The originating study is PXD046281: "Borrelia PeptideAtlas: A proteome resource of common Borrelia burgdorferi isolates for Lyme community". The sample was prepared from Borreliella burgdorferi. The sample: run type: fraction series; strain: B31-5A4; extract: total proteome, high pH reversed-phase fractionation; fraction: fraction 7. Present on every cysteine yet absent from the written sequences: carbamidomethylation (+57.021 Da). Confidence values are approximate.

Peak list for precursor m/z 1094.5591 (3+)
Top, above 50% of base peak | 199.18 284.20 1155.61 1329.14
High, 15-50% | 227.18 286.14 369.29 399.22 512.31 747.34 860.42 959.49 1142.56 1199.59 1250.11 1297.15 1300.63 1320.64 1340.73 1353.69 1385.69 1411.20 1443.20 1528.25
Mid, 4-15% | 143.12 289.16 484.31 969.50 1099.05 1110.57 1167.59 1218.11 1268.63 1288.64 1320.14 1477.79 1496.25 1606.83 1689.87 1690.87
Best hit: IIGIDLGTTNSCVAIM(+15.99)EHGKPVVIQNSEGGR 0.99
Chemical formula: C138H233N41O47S2 | Calculated monoisotopic mass: 3280.6544 Da | Precursor error: +0.3 ppm | Residues the ladder does not order: C12-V13, A14-M16, G19-K20, P21-V22, Q25-E28, G29-R31
Explained peaks: y3 +GGR at 289.16, y7 at 747.34, y8 +I at 860.42, y9 +V at 959.49, y11 +PV at 1155.61, y13 +GK at 1340.73, y14 +H at 1477.79, y15 +E at 1606.83, y18 2+ +AIM(+15.99) at 969.50, y20 2+ +CV at 1099.05, y21 2+ +S at 1142.56, y22 2+ +N at 1199.59, y23 2+ +T at 1250.11, y24 2+ +T at 1300.63, y25 2+ +G at 1329.14, y26 2+ +L at 1385.69, y27 2+ +D at 1443.20, y29 2+ +GI at 1528.25, b2 +II at 227.18, b3 +G at 284.20, b5 +ID at 512.31, y16-CH4SO at 1689.87, y21-CH4SO 2+ at 1110.57, y22-CH4SO 2+ at 1167.59, y23-CH4SO 2+ at 1218.11, y24-CH4SO 2+ at 1268.63, y25-CH4SO 2+ at 1297.15, y25-H2O 2+ at 1320.14, y25-NH3 2+ at 1320.64, y26-CH4SO 2+ at 1353.69, y27-CH4SO 2+ at 1411.20, y29-CH4SO 2+ at 1496.25, a2 at 199.18, a5 at 484.31, internal-GID at 286.14, internal-IGID at 399.22, y16-CH4SO iso1 at 1690.87